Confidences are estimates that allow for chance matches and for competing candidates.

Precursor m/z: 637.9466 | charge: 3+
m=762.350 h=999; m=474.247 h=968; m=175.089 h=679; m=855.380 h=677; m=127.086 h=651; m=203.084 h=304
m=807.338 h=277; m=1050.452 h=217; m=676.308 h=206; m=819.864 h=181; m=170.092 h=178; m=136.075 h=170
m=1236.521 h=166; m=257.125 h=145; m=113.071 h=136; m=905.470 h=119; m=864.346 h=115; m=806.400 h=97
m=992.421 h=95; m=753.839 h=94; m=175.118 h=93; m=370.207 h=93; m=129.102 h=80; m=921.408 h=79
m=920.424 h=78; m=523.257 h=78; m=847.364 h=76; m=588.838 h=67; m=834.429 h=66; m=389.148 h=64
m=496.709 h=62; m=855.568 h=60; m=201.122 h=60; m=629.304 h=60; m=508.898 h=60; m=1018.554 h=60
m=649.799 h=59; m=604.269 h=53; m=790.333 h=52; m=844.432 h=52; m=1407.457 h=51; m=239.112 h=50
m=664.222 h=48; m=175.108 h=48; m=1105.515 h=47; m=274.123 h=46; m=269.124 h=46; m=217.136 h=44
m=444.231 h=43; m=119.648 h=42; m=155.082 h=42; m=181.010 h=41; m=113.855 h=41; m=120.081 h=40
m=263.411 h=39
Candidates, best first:
1. AMADPEVQQIMSDPAMR with a sodium ion in place of a proton (+21.982 Da) (unlocalised) (probable)
Protein: Stress-induced-phosphoprotein 1 (STIP1, P31948); Species: Homo sapiens
Peak assignments:
m=762.350 h=999 <y13^2>; m=474.247 h=968 <y4>; m=175.089 h=679 <a2>; m=855.380 h=677 <y15^2>; m=127.086 h=651 <?>; m=203.084 h=304 <b2>
m=807.338 h=277 <y7>; m=1050.452 h=217 <?>; m=676.308 h=206 <y6>; m=819.864 h=181 <y14^2>; m=170.092 h=178 <?>; m=136.075 h=170 <?>
m=1236.521 h=166 <b11>; m=257.125 h=145 <internal-QQ>; m=113.071 h=136 <?>; m=905.470 h=119 <?>; m=864.346 h=115 <b8>; m=806.400 h=97 <?>
m=992.421 h=95 <b9>; m=753.839 h=94 <y13-NH3^2>; m=175.118 h=93 <y1>; m=370.207 h=93 <internal-QQI>; m=129.102 h=80 <?>; m=921.408 h=79 <?>
m=920.424 h=78 <y8>; m=523.257 h=78 <?>; m=847.364 h=76 <?>; m=588.838 h=67 <?>; m=834.429 h=66 <?>; m=389.148 h=64 <b4>
m=496.709 h=62 <?>; m=855.568 h=60 <?>; m=201.122 h=60 <?>; m=629.304 h=60 <y11-H2O^2>; m=508.898 h=60 <?>; m=1018.554 h=60 <?>
m=649.799 h=59 <?>; m=604.269 h=53 <internal-PE(na)VQQ>; m=790.333 h=52 <y7-NH3>; m=844.432 h=52 <?>; m=1407.457 h=51 <?>; m=239.112 h=50 <?>
m=664.222 h=48 <?>; m=175.108 h=48 <?>; m=1105.515 h=47 <?>; m=274.123 h=46 <b3>; m=269.124 h=46 <?>; m=217.136 h=44 <?>
m=444.231 h=43 <?>; m=119.648 h=42 <?>; m=155.082 h=42 <?>; m=181.010 h=41 <?>; m=113.855 h=41 <?>; m=120.081 h=40 <?>
m=263.411 h=39 <?>

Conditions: The material is from Homo sapiens. Sample details: material: colon biopsy tissue; clinical group: severe ulcerative colitis; treatment: none (no infliximab history). For digestion, trypsin was used. These are HCD spectra acquired on Orbitrap Exploris 480.